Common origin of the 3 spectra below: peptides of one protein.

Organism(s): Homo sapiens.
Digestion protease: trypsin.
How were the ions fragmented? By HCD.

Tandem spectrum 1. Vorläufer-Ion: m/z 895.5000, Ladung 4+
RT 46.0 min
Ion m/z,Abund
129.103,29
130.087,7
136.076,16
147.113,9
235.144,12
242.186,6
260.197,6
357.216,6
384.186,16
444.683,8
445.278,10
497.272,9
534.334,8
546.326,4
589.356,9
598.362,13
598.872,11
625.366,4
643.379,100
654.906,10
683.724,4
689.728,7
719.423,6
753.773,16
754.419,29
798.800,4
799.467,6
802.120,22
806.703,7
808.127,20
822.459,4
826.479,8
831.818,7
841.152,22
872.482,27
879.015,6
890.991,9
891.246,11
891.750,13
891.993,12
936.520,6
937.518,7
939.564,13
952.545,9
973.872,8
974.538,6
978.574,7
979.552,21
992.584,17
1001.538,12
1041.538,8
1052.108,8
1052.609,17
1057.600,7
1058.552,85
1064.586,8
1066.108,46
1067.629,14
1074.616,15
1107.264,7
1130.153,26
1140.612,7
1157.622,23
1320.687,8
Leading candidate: LKDAREILKQIEYRNLFKYVGETQPTGQIK - 0.99
Annotated peaks: 147.113 is y(1) | 260.197 is y(2) | 445.278 is y(4) | 546.326 is y(5) | 643.379 is y(6) | 872.482 is y(8) | 1001.538 is y(9) | 1058.552 is y(10) | 1157.622 is y(11) | 1320.687 is y(12) | 242.186 is b(2) | 357.216 is b(3) | 826.479 is b(7) | 939.564 is b(8) | 534.334 is b(9)++ | 598.362 is b(10)++ | 654.906 is b(11)++ | 719.423 is b(12)++ | 879.015 is b(14)++ | 992.584 is b(16)++ | 1066.108 is b(17)++ | 1130.153 is b(18)++ | 753.773 is b(18)+++ | 808.127 is b(19)+++ | 841.152 is b(20)+++ | 979.552 is b(24)+++ | 1064.586 is b(27)+++ | 1107.264 is b(28)+++ | 129.103 is y(1)-H2O | 130.087 is y(1)-NH3 | 625.366 is y(6)-H2O | 754.419 is y(7)-NH3 | 1041.538 is y(10)-NH3 | 589.356 is b(10)-H2O++ | 1057.600 is b(17)-NH3++ | 890.991 is prec-H2O++++ | 891.246 is prec-NH3++++ | 384.186 is QPTG internal | 497.272 is PTGQI internal | 136.076 is immonium Y

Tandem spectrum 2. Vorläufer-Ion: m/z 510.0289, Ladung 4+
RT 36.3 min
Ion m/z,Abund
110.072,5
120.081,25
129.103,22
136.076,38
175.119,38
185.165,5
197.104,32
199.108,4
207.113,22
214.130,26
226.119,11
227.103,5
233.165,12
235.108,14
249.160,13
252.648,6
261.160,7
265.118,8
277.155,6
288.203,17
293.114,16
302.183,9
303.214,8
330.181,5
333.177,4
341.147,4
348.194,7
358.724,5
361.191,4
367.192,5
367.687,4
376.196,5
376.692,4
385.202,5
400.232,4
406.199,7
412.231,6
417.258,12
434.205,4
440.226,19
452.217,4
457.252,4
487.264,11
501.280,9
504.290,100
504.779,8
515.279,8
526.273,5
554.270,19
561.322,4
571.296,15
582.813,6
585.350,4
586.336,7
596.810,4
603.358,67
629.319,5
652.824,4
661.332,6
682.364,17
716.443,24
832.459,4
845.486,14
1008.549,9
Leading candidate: GRPENKSFLYEIVSNKR - 0.99
Annotated peaks: 175.119 is y(1) | 303.214 is y(2) | 417.258 is y(3) | 504.290 is y(4) | 252.648 is y(4)++ | 603.358 is y(5) | 302.183 is y(5)++ | 716.443 is y(6) | 358.724 is y(6)++ | 845.486 is y(7) | 1008.549 is y(8) | 504.779 is y(8)++ | 561.322 is y(9)++ | 214.130 is b(2) | 440.226 is b(4) | 554.270 is b(5) | 682.364 is b(6) | 385.202 is b(7)++ | 515.279 is b(9)++ | 596.810 is b(10)++ | 661.332 is b(11)++ | 400.232 is y(3)-NH3 | 487.264 is y(4)-NH3 | 585.350 is y(5)-H2O | 586.336 is y(5)-NH3 | 197.104 is b(2)-NH3 | 376.196 is b(7)-H2O++ | 376.692 is b(7)-NH3++ | 652.824 is b(11)-NH3++ | 412.231 is a(4) | 526.273 is a(5) | 199.108 is PE-CO internal | 207.113 is SF-CO internal | 227.103 is PE internal | 233.165 is FL-CO internal | 235.108 is SF internal | 249.160 is LY-CO internal | 261.160 is FL internal | 265.118 is YE-CO internal | 277.155 is LY internal | 293.114 is YE internal | 330.181 is NKS internal | 341.147 is PEN internal | 348.194 is SFL internal | 406.199 is LYE internal | 120.081 is immonium F | 136.076 is immonium Y

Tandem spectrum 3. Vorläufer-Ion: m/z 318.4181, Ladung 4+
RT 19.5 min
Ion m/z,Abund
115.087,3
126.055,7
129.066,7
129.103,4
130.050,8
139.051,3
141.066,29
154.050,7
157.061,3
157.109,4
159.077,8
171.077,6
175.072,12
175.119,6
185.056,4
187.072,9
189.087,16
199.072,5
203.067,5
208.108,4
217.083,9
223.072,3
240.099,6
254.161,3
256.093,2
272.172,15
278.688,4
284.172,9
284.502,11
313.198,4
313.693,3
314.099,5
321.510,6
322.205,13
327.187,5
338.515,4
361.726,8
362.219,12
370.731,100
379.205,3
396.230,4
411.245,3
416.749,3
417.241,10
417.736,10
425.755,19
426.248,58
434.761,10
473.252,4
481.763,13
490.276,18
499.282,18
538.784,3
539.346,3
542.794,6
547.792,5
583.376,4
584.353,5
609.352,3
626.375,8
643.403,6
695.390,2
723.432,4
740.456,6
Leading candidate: ADSEQPSKRPR - 0.99
Annotated peaks: 175.119 is y(1) | 272.172 is y(2) | 278.688 is y(4)++ | 643.403 is y(5) | 322.205 is y(5)++ | 740.456 is y(6) | 370.731 is y(6)++ | 434.761 is y(7)++ | 499.282 is y(8)++ | 542.794 is y(9)++ | 187.072 is b(2) | 157.109 is y(1)-H2O | 254.161 is y(2)-H2O | 411.245 is y(3)-NH3 | 539.346 is y(4)-NH3 | 626.375 is y(5)-NH3 | 313.198 is y(5)-H2O++ | 313.693 is y(5)-NH3++ | 723.432 is y(6)-NH3 | 361.726 is y(6)-H2O++ | 362.219 is y(6)-NH3++ | 425.755 is y(7)-H2O++ | 426.248 is y(7)-NH3++ | 490.276 is y(8)-H2O++ | 256.093 is b(3)-H2O | 159.077 is a(2) | 175.072 is DS-CO internal | 185.056 is DS-H2O internal | 189.087 is SE-CO internal | 199.072 is SE-H2O internal | 203.067 is DS internal | 217.083 is SE internal

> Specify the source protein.
Deoxynucleoside triphosphate triphosphohydrolase SAMHD1 (SAMHD1, Q9Y3Z3).

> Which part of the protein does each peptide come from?
ADSEQPSKRPR (4-14), GRPENKSFLYEIVSNKR (289-305), LKDAREILKQIEYRNLFKYVGETQPTGQIK (438-467).

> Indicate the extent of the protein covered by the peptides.
9% coverage, from 58 of 626 residues.